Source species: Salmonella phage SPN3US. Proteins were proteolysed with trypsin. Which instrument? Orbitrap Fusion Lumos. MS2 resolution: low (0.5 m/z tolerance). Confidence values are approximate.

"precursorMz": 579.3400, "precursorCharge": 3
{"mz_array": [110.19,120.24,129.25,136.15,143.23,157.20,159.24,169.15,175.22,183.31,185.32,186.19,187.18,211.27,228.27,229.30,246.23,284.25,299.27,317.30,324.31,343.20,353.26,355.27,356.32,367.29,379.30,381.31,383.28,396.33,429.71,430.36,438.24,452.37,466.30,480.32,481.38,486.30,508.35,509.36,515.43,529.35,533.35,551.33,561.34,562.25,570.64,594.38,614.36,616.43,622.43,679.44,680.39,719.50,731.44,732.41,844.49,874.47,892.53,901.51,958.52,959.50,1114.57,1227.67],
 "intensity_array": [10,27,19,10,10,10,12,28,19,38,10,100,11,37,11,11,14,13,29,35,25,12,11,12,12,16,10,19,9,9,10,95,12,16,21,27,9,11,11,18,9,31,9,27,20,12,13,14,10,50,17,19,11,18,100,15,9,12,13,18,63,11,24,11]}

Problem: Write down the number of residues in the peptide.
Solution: Length: 18 residues.

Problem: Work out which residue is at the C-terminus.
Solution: Arginine [R].

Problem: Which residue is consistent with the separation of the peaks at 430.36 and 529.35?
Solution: Delta = 98.99; match: valine (V) (residue mass 99.07).

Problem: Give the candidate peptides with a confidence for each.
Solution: GQLPIIGVGGIDSVIAAR
Match confidence: 0.99
Alternatives: none

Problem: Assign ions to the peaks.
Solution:
y1-H2O	157.20
y3²⁺	159.24
b2-NH3	169.15
y1	175.22
b2	186.19
y2	246.23
b3 or y3-H2O	299.27
y3	317.30
b4	396.33
y4	430.36
b5	509.36
y5	529.35
y13²⁺	614.36
y6	616.43
b6	622.43
b7	679.44
b7 isotope	680.39
y15²⁺	719.50
y7	731.44
y7 isotope	732.41
y8	844.49
b10	892.53
y9	901.51
y10	958.52
y10 isotope	959.50
y12	1114.57
y13	1227.67

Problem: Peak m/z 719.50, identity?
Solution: The peak at m/z 719.50 belongs to y15²⁺, i.e. the last 15 residues (PIIGVGGIDSVIAAR), charge 2+.

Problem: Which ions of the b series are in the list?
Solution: b2, b4, b5, b6, b7 and b10.

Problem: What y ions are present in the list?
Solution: y1, y2, y3, y4, y5, y6, y7, y8, y9, y10, y12, y13 and y15.

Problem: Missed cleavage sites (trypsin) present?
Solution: No.